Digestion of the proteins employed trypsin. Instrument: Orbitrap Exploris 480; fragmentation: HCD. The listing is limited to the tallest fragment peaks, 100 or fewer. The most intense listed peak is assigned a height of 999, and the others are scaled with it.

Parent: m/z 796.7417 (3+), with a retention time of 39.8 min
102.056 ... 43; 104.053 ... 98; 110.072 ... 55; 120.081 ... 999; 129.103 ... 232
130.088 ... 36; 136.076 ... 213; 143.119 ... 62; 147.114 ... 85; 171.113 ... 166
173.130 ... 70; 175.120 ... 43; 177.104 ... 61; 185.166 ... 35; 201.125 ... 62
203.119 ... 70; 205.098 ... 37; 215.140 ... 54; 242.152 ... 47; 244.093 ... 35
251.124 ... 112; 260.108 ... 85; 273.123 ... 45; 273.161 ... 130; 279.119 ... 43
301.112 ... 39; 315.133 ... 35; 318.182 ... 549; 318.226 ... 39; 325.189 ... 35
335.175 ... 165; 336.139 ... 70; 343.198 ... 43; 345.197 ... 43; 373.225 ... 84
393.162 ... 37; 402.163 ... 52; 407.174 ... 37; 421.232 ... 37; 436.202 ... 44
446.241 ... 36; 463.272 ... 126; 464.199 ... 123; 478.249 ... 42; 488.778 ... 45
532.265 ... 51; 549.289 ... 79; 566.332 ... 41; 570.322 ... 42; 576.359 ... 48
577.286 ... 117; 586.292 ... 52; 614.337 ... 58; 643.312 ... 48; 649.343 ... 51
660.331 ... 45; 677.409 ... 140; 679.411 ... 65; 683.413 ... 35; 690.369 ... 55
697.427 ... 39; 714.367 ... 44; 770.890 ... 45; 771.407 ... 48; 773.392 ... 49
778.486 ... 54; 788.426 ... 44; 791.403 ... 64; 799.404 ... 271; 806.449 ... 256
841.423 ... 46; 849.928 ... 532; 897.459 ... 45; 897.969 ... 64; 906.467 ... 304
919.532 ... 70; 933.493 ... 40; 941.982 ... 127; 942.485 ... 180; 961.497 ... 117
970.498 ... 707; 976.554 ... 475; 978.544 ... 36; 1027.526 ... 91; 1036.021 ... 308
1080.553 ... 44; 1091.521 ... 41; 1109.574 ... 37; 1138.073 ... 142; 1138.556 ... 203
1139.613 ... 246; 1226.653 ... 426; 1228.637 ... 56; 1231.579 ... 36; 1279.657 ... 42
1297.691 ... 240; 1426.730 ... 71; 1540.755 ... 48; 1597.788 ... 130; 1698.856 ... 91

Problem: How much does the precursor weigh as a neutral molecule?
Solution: 2387.203 Da, calculated as (m/z − 1.00728) × 3.

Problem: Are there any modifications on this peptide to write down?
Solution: None to report.

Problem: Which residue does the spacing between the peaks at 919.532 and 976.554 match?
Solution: The gap comes to 57.022. The residue that fits is glycine (G), residue mass 57.021.

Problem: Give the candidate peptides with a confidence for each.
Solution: IGFMGALTGNEASYGIETLKGMK
Probability correct: 99%

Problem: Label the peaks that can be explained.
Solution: {"147.11": "y1", "335.18": "y3", "463.27": "y4", "576.36": "y5", "677.41": "y6", "806.45": "y7", "919.53": "y8", "976.55": "y9", "488.78": "y9++", "1139.61": "y10", "1226.65": "y11", "1297.69": "y12", "649.34": "y12++", "1426.73": "y13", "1540.76": "y14", "770.89": "y14++", "1597.79": "y15", "799.40": "y15++", "1698.86": "y16", "849.93": "y16++", "906.47": "y17++", "941.98": "y18++", "970.50": "y19++", "1036.02": "y20++", "1138.07": "y22++", "171.11": "b2", "318.18": "b3", "577.29": "b6", "690.37": "b7", "791.40": "b8", "1091.52": "b11", "1027.53": "b20++", "129.10": "y1-H2O", "130.09": "y1-NH3", "446.24": "y4-NH3", "788.43": "y7-H2O", "841.42": "y16-NH3++", "897.46": "y17-H2O++", "897.97": "y17-NH3++", "961.50": "y19-H2O++", "1231.58": "b13-H2O", "143.12": "a2", "549.29": "a6", "177.10": "GF-CO internal", "205.10": "GF internal", "215.14": "LT internal", "242.15": "GAL internal", "244.09": "NE internal", "251.12": "FM-CO internal", "260.11": "MGA internal", "279.12": "FM internal", "315.13": "NEA internal", "336.14": "GFM internal", "343.20": "GALT internal", "393.16": "GFMG internal", "402.16": "TGNE internal", "407.17": "FMGA internal", "102.06": "imm E", "104.05": "imm M", "120.08": "imm F", "136.08": "imm Y", "942.49": "y18++ M+1"}

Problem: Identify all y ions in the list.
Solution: y1, y3, y4, y5, y6, y7, y8, y9, y10, y11, y12, y13, y14, y15, y16, y17, y18, y19, y20 and y22.

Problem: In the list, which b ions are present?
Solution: b2, b3, b6, b7, b8, b11 and b20.

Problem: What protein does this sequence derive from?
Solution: ABC transporter substrate-binding protein (GFC01_05365, A0A6N7IQ56, Desulfofundulus thermobenzoicus), residues 48 to 70; the same sequence is also encoded elsewhere (other genes: 1).

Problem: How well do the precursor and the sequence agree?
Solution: Calc. m/z 796.7361, error +7.0 ppm.